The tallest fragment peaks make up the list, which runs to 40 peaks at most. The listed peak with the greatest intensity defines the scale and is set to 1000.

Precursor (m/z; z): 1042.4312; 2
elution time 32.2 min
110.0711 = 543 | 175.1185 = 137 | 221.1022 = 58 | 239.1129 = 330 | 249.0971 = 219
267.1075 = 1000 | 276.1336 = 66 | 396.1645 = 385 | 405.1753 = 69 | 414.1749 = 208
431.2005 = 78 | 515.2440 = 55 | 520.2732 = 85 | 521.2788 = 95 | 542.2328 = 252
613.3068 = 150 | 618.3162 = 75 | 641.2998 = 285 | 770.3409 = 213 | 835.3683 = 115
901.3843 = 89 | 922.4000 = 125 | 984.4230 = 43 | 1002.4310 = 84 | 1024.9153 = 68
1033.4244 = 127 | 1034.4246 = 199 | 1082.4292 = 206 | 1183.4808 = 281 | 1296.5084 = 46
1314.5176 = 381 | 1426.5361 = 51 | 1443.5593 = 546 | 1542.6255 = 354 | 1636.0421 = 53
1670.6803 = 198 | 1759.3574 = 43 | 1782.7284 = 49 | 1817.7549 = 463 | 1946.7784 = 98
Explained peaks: 175.1185 y1, 618.3162 y6, 835.3683 y8, 922.4000 y9, 1082.4292 y10, 1183.4808 y11, 1314.5176 y12, 1443.5593 y13, 1542.6255 y14, 1670.6803 y15, 1817.7549 y16, 1946.7784 y17, 267.1075 b2, 414.1749 b3, 542.2328 b4, 641.2998 b5, 770.3409 b6, 901.3843 b7, 1002.4310 b8, 1296.5084 y12-H2O, 1426.5361 y13-NH3, 249.0971 b2-H2O, 396.1645 b3-H2O, 984.4230 b8-H2O, 239.1129 a2, 613.3068 a5, 1033.4244 parent-H2O²⁺, 276.1336 internal FQ, 405.1753 internal EFQ, 110.0711 H immonium
Candidate sequences: {"HEFQVEMTC(+57.02)SGC(+57.02)SGAVER": "high"}
Molecular formula: C83H130N26O31S3; Calculated monoisotopic mass: 2082.8557 Da; Mass error: -3.8 ppm; Intensity explained: 90%; Backbone bonds with an ion: 12 of 17; Source protein: Copper transport protein ATOX1 (LOC116308773, A0A6P8J5W7); Observed mass: 2082.848 Da; Order not fixed by the main ion series: G11-C12, S13-E17

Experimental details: Source species: Actinia fragacea. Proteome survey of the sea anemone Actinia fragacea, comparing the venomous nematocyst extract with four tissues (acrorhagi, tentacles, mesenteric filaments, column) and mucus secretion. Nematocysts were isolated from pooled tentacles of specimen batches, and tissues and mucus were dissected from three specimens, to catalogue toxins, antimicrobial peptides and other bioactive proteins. Recorded for this sample: extract: SDT buffer protein extract, trypsin digest. The digestion used trypsin. The instrument in this experiment was Q Exactive HF.